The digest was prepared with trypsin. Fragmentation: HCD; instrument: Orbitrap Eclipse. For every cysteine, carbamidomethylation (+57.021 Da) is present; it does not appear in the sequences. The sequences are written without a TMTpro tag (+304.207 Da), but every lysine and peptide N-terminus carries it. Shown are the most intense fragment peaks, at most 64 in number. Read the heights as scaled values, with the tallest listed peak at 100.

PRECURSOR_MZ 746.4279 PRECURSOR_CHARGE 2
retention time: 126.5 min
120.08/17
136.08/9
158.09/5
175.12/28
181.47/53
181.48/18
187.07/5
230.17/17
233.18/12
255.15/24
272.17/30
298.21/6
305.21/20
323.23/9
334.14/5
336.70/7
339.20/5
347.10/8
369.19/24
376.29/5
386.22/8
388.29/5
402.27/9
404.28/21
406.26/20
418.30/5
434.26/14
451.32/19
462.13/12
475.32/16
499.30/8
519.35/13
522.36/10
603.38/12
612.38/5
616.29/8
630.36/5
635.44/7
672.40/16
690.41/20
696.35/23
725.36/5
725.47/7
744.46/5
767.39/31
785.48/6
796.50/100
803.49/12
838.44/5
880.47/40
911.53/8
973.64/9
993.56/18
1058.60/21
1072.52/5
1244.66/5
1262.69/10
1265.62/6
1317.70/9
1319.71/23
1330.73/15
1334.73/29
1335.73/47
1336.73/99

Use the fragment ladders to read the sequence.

Precursor m/z 746.4279 at 2+ works out to 1490.841 Da neutral mass.

Take water plus a proton (19.018) as the start and read the y series from the C-terminus:
y1 175.12: +156.10 = R
y2 272.17: +97.05 = P
y3 386.22: +114.05 = N
y4 499.30: +113.08 = L/I
y5 612.38: +113.08 = L/I
y6 725.47: +113.09 = L/I
y7 796.50: +71.03 = A
y8 911.53: +115.03 = D
y9 1058.60: +147.07 = F
From the last y ion to the intact peptide (MH+): 433.25 = E with the terminal +304.21

b series, N-terminal residue first, counted from a proton (1.007):
b1 434.26: +433.25 = E with the terminal +304.21
b3 696.35: +262.09 = tentatively D + F, or M + M, order unknown
b4 767.39: +71.04 = A
b5 880.47: +113.08 = L/I
b6 993.56: +113.09 = L/I

This spectrum was matched to EFDALLINPR, which has a computed mass of 1490.842 Da. The mass differences alone cannot distinguish L from I.

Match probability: 0.99
Interpreted peaks: 796.50 [y7+], 880.47 [b5+], 767.39 [b4+], 272.17 [y2+], 175.12 [y1+], 369.19 [y3-NH3+], 255.15 [y2-NH3+], 696.35 [b3+], 1058.60 [y9+], 305.21 [intact tag], 406.26 [a1+], 993.56 [b6+], 120.08 [imm F], 434.26 [b1+], 499.30 [y4+], 386.22 [y3+], 911.53 [y8+], 725.47 [y6+], 298.21 [internal ALL], 158.09 [y1-NH3+], 612.38 [y5+], 187.07 [internal DA], 334.14 [internal FDA]